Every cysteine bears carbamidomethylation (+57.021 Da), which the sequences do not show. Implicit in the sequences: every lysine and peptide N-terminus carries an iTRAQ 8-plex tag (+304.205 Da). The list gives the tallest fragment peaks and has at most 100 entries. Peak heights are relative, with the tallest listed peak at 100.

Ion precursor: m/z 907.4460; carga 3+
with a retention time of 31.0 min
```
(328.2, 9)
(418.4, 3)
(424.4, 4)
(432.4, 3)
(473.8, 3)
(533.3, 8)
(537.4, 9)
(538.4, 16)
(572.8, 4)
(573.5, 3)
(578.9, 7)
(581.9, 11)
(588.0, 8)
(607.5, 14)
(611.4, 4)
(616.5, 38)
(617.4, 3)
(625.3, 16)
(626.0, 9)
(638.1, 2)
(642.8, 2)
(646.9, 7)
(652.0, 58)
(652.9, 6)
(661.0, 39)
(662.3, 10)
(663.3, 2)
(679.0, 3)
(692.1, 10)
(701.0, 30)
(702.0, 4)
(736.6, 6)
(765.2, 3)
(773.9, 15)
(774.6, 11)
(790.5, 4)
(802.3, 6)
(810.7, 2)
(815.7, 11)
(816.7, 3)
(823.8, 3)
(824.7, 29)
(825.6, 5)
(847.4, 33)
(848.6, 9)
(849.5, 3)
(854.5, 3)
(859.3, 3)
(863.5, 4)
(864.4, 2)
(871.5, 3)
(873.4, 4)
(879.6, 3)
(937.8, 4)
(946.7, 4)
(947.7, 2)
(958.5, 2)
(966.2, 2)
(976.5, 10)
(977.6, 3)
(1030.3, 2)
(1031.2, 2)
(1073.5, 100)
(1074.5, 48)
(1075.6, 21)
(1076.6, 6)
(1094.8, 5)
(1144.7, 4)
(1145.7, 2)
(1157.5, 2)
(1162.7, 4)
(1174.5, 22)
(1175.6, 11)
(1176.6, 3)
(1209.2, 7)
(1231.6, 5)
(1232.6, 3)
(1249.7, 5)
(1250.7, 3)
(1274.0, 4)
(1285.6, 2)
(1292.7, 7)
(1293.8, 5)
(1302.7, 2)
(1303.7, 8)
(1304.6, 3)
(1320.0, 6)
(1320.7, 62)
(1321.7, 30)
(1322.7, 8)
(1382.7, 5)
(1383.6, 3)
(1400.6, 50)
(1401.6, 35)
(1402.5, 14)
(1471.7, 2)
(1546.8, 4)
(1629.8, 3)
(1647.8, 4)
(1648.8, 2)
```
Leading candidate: LRSGEVESSAPETPEGQETGAER, probability 99%
Mods: only the fixed ones | Mass error: -1.5 ppm | Bond coverage: 14 of 22 | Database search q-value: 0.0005 | Stretches of unproven order: R2-V6, P11-E12, T19-A21, E22-R23
Fragment ions:
- b1, 418.4
- b6²⁺, 473.8
- y5, 533.3
- y10²⁺, 537.4
- b7²⁺, 538.4
- b8²⁺, 581.9
- y11²⁺, 588.0
- b9²⁺, 625.3
- y12²⁺ or b10-H2O²⁺, 652.0
- b10²⁺, 661.0
- y6, 662.3
- y6 M+1, 663.3
- y13-H2O²⁺, 692.1
- y13²⁺, 701.0
- y14²⁺, 736.6
- b12²⁺, 773.9
- y7, 790.5
- b13-H2O²⁺, 815.7
- b13²⁺, 824.7
- y8, 847.4
- y8 M+1, 848.6
- b6, 946.7
- b6 M+1, 947.7
- y9-H2O, 958.5
- y9, 976.5
- y9 M+1, 977.6
- y10, 1073.5
- y10 M+1, 1074.5
- y11-NH3, 1157.5
- b8, 1162.7
- y11, 1174.5
- y11 M+1, 1175.6
- b21²⁺, 1209.2
- b9-H2O, 1231.6
- b9, 1249.7
- b9 M+1, 1250.7
- y12-H2O, 1285.6
- a10, 1292.7
- b10-H2O, 1302.7
- y12 or b10-NH3, 1303.7
- b10, 1320.7
- b10 M+1, 1321.7
- y13-H2O, 1382.7
- y13, 1400.6
- y13 M+1, 1401.6
- y14, 1471.7
- b12, 1546.8
- b13-H2O, 1629.8
- b13, 1647.8
- b13 M+1, 1648.8

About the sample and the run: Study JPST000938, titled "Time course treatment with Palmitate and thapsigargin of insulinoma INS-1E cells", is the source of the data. Species of origin: Rattus rattus. The digestion used trypsin. Run on LTQ Orbitrap Velos, fragmented with CID. Expect fragment mass errors of up to 0.5 m/z.